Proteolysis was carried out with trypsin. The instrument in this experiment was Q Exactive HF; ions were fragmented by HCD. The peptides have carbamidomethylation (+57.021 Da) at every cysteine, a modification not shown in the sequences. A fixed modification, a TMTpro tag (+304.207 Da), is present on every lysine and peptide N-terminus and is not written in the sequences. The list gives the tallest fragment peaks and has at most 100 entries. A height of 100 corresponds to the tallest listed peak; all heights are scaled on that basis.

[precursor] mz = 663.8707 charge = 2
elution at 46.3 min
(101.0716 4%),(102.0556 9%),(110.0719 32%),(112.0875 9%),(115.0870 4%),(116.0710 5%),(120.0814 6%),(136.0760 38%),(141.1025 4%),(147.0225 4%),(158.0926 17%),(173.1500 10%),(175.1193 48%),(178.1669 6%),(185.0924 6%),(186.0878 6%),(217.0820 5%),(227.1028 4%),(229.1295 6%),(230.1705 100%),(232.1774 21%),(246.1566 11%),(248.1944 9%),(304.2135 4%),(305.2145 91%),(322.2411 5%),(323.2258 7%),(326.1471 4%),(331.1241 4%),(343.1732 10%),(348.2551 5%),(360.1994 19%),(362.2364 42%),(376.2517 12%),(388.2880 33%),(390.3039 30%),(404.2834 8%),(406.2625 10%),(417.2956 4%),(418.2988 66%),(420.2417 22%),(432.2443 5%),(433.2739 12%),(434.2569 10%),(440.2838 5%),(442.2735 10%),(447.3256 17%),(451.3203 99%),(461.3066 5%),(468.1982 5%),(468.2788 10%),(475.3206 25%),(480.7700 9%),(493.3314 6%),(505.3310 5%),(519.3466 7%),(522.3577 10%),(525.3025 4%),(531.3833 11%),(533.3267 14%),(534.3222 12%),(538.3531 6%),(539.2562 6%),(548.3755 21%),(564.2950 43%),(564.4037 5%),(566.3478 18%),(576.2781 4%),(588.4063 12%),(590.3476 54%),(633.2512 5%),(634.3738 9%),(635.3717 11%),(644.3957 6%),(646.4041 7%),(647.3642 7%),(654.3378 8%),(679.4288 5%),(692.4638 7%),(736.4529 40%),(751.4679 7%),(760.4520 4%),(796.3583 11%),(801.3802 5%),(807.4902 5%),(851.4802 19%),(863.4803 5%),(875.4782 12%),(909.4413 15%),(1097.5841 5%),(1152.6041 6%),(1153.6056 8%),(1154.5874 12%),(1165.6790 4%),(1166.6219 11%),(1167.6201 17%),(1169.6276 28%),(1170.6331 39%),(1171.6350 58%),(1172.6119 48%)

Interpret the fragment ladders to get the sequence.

Precursor: m/z 663.8707; charge: 2+; neutral mass: 1325.727 Da.

y series, C-terminal residue first, counted from water plus a proton (19.018):
y1 175.1193: +156.1015 = R
y2 246.1566: +71.0373 = A
y3 360.1994: +114.0428 = N
y5 576.2781: +216.0787 = a mass that would fit D + T, or E + S
y7 796.3583: +220.0802 = a mass that would fit G + Y
y8 909.4413: +113.0830 = L/I
The whole peptide (MH+) lies 417.29 above the last y ion, matching L/I with the terminal +304.21

b series (read from the N-terminus; start 1.007, a proton):
b1 418.2988: +417.2915 = L/I with the terminal +304.21
b2 531.3833: +113.0845 = L/I
b3 588.4063: +57.0230 = G
b4 751.4679: +163.0616 = Y

That gives LLGY<gap 216.0787>NAR; these steps do not settle the rest. Mass does not tell L from I, so L stands for either.

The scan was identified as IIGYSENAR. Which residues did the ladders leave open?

216.0787 Da is SE, whose residues add up to 216.075.
The whole peptide comes to 1325.726 Da, against 1325.727 measured.

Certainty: confident
Matched peaks:
- Imm-E, 102.0556
- Imm-R-17, 112.0875
- Imm-Y, 136.0760
- y1-17, 158.0926
- y1, 175.1193
- y2-17, 229.1295
- y2, 246.1566
- tag ion, 305.2145
- y3-17, 343.1732
- y3, 360.1994
- a1, 390.3039
- b1, 418.2988
- b2, 531.3833
- y5, 576.2781
- b3, 588.4063
- b4, 751.4679
- y7, 796.3583
- y8, 909.4413